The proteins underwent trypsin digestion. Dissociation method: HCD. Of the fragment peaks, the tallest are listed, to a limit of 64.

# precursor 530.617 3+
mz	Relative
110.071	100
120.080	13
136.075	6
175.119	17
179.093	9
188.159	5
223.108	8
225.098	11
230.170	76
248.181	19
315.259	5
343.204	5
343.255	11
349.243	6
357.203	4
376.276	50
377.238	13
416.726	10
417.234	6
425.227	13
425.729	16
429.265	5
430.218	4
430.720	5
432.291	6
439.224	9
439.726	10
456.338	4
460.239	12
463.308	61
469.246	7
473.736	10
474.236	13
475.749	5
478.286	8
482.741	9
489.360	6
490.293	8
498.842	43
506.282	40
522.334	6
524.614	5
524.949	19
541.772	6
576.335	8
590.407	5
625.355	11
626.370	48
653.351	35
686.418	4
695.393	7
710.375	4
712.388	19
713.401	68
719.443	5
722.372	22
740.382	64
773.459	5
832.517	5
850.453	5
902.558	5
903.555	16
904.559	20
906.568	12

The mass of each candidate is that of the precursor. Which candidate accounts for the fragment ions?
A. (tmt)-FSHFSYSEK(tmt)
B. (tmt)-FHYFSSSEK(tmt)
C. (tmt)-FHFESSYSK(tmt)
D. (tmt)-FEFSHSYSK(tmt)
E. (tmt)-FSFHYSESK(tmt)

The peptide is (tmt)-FEFSHSYSK(tmt) (D). Count the b and y ions that match: 2 for A, 2 for B, 8 for C, 14 for D and 3 for E.

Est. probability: 0.99
Explained peaks:
* 110.071 = Imm-H
* 230.170 = intact tag
* 713.401 = y4
* 740.382 = b4
* 463.308 = y2
* 376.276 = y1
* 626.370 = y3
* 506.282 = b2
* 653.351 = b3
* 722.372 = b4-H2O
* 712.388 = a4
* 425.729 = y5 2+
* 120.080 = Imm-F
* 377.238 = b1
* 460.239 = y6-H2O 2+
* 225.098 = int(SH)
* 625.355 = a3
* 473.736 = b6-H2O 2+
* 416.726 = y5-H2O 2+
* 482.741 = b6 2+
* 439.224 = b5 2+
* 478.286 = a2
* 469.246 = y6 2+
* 695.393 = y4-H2O
* 136.075 = Imm-Y
* 349.243 = a1
* 524.614 = prec-H2O 3+
* 430.720 = b5-H2O 2+ 13C
* 850.453 = y5
* 430.218 = b5-H2O 2+
* 357.203 = y4 2+